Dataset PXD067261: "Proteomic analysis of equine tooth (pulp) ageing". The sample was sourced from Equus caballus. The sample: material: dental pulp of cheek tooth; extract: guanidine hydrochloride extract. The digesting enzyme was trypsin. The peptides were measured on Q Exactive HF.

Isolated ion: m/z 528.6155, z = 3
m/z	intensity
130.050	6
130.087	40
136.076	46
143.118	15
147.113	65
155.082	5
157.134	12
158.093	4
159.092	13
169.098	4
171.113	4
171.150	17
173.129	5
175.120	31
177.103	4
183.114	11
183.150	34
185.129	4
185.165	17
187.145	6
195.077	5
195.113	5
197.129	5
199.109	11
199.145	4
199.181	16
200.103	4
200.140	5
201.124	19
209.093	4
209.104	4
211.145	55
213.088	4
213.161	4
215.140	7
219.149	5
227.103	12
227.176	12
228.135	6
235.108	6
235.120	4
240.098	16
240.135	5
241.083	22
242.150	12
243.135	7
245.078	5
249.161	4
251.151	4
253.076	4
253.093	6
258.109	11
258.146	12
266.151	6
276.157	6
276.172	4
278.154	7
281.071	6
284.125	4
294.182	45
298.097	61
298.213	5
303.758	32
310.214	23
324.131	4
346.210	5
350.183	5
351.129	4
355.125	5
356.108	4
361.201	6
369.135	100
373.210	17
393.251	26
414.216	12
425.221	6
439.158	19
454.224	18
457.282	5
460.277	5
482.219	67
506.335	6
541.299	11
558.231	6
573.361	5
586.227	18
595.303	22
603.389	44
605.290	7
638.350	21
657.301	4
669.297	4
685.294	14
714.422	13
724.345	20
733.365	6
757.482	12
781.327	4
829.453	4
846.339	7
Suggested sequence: C[Carbamidomethyl]HAIIEEQPLVFK
Confidence: very high
Mods: carbamidomethylation on C1; Chemical formula: C72H114N18O20S; Precursor error: +4.4 ppm; Explained intensity: 41%; Bonds covered: 10 of 12; Protein match: LIM and senescent cell antigen-like-containing domain protein (LIMS1, A0A9L0S8S1); Taxon: Equus caballus; Order taken from the database: C1-H2, E7-Q8
Fragment ions:
130.087	y1-NH3
147.113	y1
197.129	y3^2
276.172	y2-H2O
294.182	y2
298.097	b2
298.213	int(AII)
310.214	int(PLV)
351.129	b3-H2O
369.135	b3
393.251	y3
454.224	a4
457.282	int(PLVF)
482.219	b4
506.335	y4
595.303	b5
603.389	y5
714.422	y6-NH3
724.345	b6